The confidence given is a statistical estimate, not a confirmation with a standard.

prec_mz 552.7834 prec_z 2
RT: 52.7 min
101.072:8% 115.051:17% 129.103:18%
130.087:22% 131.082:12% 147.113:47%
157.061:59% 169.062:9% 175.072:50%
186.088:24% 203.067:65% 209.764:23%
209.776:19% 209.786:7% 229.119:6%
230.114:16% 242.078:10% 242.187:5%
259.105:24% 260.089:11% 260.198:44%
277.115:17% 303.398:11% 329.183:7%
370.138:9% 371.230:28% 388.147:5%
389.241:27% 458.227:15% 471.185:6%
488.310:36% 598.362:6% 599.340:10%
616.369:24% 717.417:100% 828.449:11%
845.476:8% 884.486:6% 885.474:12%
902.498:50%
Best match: SDGQTQVEIK (prob. 99%)
Mass error: +5.8 ppm
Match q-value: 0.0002
Source protein: Heat shock 70 kDa protein cognate 5 (Hsc70-5, P29845)
Location: 476-485
Protein's organism: Drosophila melanogaster
Measured neutral mass: 1103.552 Da
Assigned peaks: imm Q at 101.072 | y1-H2O+ at 129.103 | y1-NH3+ at 130.087 | y1+ at 147.113 | a2+ at 175.072 | internal GQ at 186.088 | b2+ at 203.067 | internal VE at 229.119 | internal QT at 230.114 | b3-H2O+ at 242.078 | y2-H2O+ at 242.187 | b3+ at 260.089 | y2+ at 260.198 | internal TQV at 329.183 | b4-H2O+ at 370.138 | y3-H2O+ at 371.230 | b4+ at 388.147 | y3+ at 389.241 | internal TQVE at 458.227 | b5-H2O+ at 471.185 | y4+ at 488.310 | y5-H2O+ at 598.362 | y5-NH3+ at 599.340 | y5+ at 616.369 | y6+ at 717.417 | y7-NH3+ at 828.449 | y7+ at 845.476 | y8-H2O+ at 884.486 | y8-NH3+ at 885.474 | y8+ at 902.498

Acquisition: Sample origin: Drosophila melanogaster. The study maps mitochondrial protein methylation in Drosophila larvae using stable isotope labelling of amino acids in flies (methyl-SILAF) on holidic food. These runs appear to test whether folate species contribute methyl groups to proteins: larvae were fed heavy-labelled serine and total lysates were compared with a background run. Enzyme: trypsin. Fragmentation: HCD.